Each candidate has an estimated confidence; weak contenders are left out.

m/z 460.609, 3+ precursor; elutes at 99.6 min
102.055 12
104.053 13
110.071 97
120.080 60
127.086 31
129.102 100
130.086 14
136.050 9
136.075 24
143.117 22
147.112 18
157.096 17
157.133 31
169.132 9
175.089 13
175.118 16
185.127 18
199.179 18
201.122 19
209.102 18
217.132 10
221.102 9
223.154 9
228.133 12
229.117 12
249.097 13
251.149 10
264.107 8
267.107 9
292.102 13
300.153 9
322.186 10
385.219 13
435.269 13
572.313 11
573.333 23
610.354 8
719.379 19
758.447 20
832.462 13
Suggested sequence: LLHAILFDRPGK, highly likely
Formula: C65H106N18O15
Calculated monoisotopic mass: 1378.8085 Da
Bonds covered: 6 of 11
Source protein: DEK proto-oncogene (dek, A0A671VL76)
Position in protein: 100-111
Species: Sparus aurata
Identified fragments: [(110.071, "H immonium"), (120.080, "F immonium"), (129.102, "y1-18"), (130.086, "y1-17"), (147.112, "y1"), (199.179, "a2"), (322.186, "int(LHA)"), (385.219, "y10^3"), (435.269, "b4"), (572.313, "y5"), (719.379, "y6"), (832.462, "y7")]

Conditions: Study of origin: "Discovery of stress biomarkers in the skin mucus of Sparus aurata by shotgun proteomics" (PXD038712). Derived from Sparus aurata. Enzyme used for proteolysis: trypsin. The experiment used Q Exactive as its mass spectrometer.